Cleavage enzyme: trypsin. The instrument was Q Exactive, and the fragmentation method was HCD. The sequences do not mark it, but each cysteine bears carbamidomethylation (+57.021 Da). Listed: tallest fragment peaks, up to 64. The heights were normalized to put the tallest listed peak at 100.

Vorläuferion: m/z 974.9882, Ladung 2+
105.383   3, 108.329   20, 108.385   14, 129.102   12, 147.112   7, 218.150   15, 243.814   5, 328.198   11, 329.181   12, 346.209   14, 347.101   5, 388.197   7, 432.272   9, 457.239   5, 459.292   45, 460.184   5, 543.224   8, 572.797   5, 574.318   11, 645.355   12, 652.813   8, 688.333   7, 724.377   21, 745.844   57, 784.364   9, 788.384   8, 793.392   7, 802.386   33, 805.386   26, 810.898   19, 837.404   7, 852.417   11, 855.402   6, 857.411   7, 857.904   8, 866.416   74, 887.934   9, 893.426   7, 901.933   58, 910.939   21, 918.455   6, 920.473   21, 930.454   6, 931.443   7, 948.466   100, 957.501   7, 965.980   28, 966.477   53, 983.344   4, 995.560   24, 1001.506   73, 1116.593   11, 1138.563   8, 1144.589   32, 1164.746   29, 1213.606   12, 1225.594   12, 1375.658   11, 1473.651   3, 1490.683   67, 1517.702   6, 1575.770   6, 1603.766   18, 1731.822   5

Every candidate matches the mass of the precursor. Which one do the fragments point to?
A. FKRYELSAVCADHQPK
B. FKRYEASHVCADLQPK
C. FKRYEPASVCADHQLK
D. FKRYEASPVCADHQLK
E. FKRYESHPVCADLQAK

E = FKRYESHPVCADLQAK.

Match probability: 0.99
Assigned peaks:
  129.102 y1-H2O
  147.112 y1
  218.150 y2
  328.198 y3-H2O
  329.181 y3-NH3
  346.209 y3
  347.101 internal-CAD
  432.272 b3
  459.292 y4
  460.184 internal-CADL
  543.224 internal-PVCAD
  572.797 b9²⁺
  574.318 y5
  645.355 y6
  652.813 b10²⁺
  688.333 b11²⁺
  724.377 b5
  745.844 b12²⁺
  793.392 b6-H2O
  802.386 b13²⁺
  805.386 y7
  837.404 y14²⁺
  857.411 b14-H2O²⁺
  857.904 b14-NH3²⁺
  866.416 b14²⁺
  893.426 b15-NH3²⁺
  901.933 b15²⁺
  920.473 a7
  930.454 b7-H2O
  931.443 b7-NH3
  948.466 b7
  965.980 parent-H2O²⁺
  966.477 parent-NH3²⁺
  1001.506 y9
  1116.593 a9
  1138.563 y10
  1144.589 b9
  1225.594 y11
  1375.658 b11
  1473.651 b12-NH3
  1490.683 b12
  1517.702 y13
  1575.770 a13
  1603.766 b13
  1731.822 b14